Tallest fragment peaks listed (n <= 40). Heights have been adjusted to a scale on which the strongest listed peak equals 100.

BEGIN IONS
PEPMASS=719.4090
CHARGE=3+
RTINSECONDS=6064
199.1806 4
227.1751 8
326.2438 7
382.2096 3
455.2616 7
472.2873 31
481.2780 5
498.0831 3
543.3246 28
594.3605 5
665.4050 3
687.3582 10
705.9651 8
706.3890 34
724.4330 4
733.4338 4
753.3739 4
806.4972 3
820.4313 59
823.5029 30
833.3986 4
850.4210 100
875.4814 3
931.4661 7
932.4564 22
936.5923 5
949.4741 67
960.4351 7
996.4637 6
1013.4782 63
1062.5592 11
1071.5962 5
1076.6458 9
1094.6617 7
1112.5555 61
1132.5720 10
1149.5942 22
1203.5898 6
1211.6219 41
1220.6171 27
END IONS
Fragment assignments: internal-LVI at 326.2438, internal-LPNG at 382.2096, y4-NH3 at 455.2616, y4 at 472.2873, internal-PNGLV at 481.2780, y5 at 543.3246, internal-PNGLVI at 594.3605, y6 at 706.3890, b7 at 724.4330, y7 at 820.4313, b8 at 823.5029, y8-H2O at 931.4661, b9 at 936.5923, y8 at 949.4741, y9 at 1062.5592, b11-H2O at 1076.6458, b11 at 1094.6617, y10-NH3 at 1132.5720, y10 at 1149.5942, y11-NH3 at 1203.5898, y11 at 1220.6171
Peptide matches:
  TKLPNGLVIASLENYAPLSR [99%]
Modified residues: none; Mass error: +2.3 ppm; Intensity explained: 51%; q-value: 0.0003; From protein: Cytochrome b-c1 complex subunit 2, mitochondrial (Uqcrc2, Q9DB77); Residues: 41-60; Protein's organism: Mus musculus; Cleavage: one end was not made by the enzyme; Order not fixed by the main ion series: T1-L7, P17-R20

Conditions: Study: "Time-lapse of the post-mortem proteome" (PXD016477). Material from Mus musculus was analysed. Sample conditions: strain: CBB6F1; material: mandible (dentary); genotype: wild type; treatment: post-mortem at 21 °C; time: 24 h post-mortem. Digestion protease: trypsin. The mass spectrometer used for acquisition was Q Exactive.